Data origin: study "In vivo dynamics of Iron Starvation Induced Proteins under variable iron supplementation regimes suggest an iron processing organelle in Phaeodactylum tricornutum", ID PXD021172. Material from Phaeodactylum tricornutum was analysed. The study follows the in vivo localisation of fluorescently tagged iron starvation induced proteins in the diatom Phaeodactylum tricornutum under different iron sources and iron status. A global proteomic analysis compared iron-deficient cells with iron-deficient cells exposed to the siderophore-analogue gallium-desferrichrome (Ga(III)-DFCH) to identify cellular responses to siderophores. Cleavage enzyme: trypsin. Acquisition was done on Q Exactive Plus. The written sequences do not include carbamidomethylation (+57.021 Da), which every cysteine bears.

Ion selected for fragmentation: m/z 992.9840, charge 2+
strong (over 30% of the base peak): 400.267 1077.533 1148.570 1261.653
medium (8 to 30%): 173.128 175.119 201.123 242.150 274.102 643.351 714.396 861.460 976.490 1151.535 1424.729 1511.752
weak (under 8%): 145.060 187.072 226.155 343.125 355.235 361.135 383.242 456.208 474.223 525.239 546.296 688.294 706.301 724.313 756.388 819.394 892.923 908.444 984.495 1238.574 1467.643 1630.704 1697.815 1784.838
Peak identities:
  400.267 y3
  1148.570 y11
  1077.533 y10
  1261.653 y12
  175.119 y1
  861.460 y8
  1511.752 y14
  173.128 a2
  1424.729 y13
  976.490 y9
  201.123 b2
  274.102 internal SGE
  714.396 y7
  643.351 y6
  456.208 b5-H2O
  1784.838 y17
  892.923 y17++
  706.301 b7-H2O
  145.060 internal SG
  361.135 internal SGES
  819.394 b8-H2O
  756.388 y14++
  724.313 b7
  226.155 internal PK
  383.242 y3-NH3
  474.223 b5
  908.444 b9
  1697.815 y16
  187.072 internal GE
Peptide call: SLSGESYLATDFAGADPKR (firm)
Modifications: none | Theoretical neutral mass: 1983.9538 Da | Precursor error: -0.2 ppm | Explained intensity: 87% | Bonds covered: 13 of 18 | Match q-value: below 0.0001 | Protein match: Delta-1-pyrroline-5-carboxylate synthase (P5CS, B7GBH2) | Measured neutral mass: 1983.953 Da | Residues the ladder does not order: S1-L2, G4-E5, G14-D16, P17-K18